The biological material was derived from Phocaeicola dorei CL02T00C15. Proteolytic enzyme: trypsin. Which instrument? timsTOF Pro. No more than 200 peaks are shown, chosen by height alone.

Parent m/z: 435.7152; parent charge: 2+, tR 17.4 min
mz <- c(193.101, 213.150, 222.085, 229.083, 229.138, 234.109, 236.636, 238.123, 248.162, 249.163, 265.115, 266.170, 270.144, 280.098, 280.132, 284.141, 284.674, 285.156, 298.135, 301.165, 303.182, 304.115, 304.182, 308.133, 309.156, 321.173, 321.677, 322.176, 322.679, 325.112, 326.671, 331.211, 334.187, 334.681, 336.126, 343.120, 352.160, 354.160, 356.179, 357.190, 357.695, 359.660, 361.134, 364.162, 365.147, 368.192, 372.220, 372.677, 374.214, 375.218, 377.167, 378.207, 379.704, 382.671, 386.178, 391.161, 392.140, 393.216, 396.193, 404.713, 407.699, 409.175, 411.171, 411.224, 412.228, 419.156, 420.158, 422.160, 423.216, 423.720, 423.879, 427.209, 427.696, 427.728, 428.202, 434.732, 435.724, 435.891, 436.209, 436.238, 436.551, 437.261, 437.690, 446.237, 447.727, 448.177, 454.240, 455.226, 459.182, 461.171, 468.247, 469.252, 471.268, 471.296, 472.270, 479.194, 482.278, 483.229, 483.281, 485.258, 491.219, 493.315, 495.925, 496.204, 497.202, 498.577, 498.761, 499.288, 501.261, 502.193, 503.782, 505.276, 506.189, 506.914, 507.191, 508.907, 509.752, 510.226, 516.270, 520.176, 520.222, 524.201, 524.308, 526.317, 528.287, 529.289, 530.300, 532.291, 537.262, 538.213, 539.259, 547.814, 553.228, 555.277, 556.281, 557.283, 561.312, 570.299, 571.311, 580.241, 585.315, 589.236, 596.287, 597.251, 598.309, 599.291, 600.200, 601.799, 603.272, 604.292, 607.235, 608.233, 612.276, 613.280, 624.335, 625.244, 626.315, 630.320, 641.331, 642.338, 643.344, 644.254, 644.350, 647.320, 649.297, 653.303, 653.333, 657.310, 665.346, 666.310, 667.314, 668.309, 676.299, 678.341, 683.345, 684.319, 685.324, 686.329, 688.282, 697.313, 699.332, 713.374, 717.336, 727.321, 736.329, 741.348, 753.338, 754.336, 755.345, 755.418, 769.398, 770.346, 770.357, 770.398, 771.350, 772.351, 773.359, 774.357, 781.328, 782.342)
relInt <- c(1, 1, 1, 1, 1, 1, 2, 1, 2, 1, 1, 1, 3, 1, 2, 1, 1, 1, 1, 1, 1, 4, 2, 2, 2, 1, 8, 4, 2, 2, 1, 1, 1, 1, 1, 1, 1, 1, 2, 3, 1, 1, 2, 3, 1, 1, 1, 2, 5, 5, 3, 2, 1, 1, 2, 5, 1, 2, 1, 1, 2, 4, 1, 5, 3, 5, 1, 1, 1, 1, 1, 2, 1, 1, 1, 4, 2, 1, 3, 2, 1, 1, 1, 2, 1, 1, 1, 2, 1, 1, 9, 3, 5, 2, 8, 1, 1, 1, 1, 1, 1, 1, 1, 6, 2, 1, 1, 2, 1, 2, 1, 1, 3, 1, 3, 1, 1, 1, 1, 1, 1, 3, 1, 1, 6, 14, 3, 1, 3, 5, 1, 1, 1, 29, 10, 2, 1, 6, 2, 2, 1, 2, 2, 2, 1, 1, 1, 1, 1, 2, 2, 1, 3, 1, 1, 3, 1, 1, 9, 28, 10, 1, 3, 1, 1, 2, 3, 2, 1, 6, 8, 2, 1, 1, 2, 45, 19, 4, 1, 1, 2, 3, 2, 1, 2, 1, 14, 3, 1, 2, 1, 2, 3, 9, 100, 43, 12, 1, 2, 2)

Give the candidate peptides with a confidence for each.
VSESGYTK
Certainty: 99%

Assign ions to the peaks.
248.162 (y2) | 298.135 (b3-H2O) | 304.115 (SES internal) | 361.134 (SESG internal) | 377.167 (y7-H2O++) | 386.178 (y7++) | 393.216 (y3-H2O) | 411.224 (y3) | 468.247 (y4) | 469.252 (y4 M+1) | 537.262 (y5-H2O) | 555.277 (y5) | 556.281 (y5 M+1) | 557.283 (y5 M+2) | 666.310 (y6-H2O) | 684.319 (y6) | 685.324 (y6 M+1) | 686.329 (y6 M+2) | 753.338 (y7-H2O) | 754.336 (y7-H2O M+1) | 755.345 (y7-H2O M+2) | 771.350 (y7) | 772.351 (y7 M+1) | 773.359 (y7 M+2) | 774.357 (y7 M+3)

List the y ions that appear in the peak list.
y2, y3, y4, y5, y6 and y7.